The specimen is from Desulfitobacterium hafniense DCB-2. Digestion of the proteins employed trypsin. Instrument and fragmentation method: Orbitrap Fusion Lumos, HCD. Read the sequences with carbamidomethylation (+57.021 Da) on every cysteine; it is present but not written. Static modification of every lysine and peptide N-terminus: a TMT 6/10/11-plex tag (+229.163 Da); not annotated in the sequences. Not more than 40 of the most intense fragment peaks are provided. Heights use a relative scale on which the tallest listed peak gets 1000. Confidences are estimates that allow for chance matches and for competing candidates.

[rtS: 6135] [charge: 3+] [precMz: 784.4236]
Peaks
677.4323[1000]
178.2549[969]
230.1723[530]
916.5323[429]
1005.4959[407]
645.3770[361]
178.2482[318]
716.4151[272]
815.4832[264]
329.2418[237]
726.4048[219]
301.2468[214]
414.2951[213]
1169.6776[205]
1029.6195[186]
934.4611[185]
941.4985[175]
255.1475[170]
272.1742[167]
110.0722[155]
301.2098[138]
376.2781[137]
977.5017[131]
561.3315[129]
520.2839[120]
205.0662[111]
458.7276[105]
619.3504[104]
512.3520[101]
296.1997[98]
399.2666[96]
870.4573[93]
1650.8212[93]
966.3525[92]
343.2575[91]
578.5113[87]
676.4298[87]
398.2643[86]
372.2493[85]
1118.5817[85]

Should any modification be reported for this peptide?
Yes, the following: oxidation on M3 and oxidation on M11.

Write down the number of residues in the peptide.
Residues: 20.

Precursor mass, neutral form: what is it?
M = (m/z − 1.00728) × 3 = 2350.249 Da.

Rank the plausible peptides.
ALM(+15.99)NDSGAIGM(+15.99)ITVAPLYPR
Conf.: confident, 99%
Other possibilities: none found

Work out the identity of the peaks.
272.1742 y(2); 645.3770 y(5); 716.4151 y(6); 815.4832 y(7); 916.5323 y(8); 1029.6195 y(9); 301.2098 b(1); 414.2951 b(2); 561.3315 b(3); 934.4611 b(7); 1005.4959 b(8); 1118.5817 b(9); 255.1475 y(2)-NH3; 1169.6776 y(11)-CH4SO; 726.4048 b(5)-CH4SO; 870.4573 b(7)-CH4SO; 941.4985 b(8)-CH4SO; 977.5017 a(8); 230.1723 whole tag